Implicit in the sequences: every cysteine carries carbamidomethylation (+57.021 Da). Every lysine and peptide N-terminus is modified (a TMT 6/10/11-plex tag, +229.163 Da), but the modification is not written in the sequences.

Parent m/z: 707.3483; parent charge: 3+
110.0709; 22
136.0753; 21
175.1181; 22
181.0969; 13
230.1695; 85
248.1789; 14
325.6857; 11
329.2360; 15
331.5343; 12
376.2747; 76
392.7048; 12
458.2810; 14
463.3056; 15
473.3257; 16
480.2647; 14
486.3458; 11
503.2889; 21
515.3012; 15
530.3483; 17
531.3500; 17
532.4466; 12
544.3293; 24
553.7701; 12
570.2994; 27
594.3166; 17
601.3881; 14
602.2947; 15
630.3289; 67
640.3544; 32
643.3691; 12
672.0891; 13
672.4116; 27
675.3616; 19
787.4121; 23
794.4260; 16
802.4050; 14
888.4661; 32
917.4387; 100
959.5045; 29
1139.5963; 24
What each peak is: 110.07 imm H | 175.12 y1 | 230.17 cleaved tag | 480.26 y8 2+ | 503.29 y4 | 515.30 b3 | 553.77 y9 2+ | 570.30 y10-CH4SO 2+ | 602.29 y10 2+ | 630.33 b4 | 640.35 y5 | 787.41 y6 | 802.41 b6 | 888.47 y7 | 917.44 b7 | 959.50 y8 | 1139.60 y10-CH4SO
Suggested sequence: DGLDATDPM[Oxidation]ATFHLSQR
Match confidence: high, 99%
Could also be: none close
Monoisotopic mass: 2119.0207 Da | Precursor mass error: +1.1 ppm | Intensity explained: 57% | Bonds covered: 11 of 16 | Protein match: Fatty acid synthase (FASN, A0ABI7YDG3) | Protein positions: 1127-1143 | Species: Felis catus | Residues the ladder does not order: D1-L3, A5-T6, L14-Q16

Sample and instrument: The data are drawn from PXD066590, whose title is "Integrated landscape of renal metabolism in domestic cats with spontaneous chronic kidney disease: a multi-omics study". Taxon: Felis catus. Experimental condition: material: kidney cortex. Peptides were generated by digestion with trypsin. Which instrument? Orbitrap Fusion Lumos.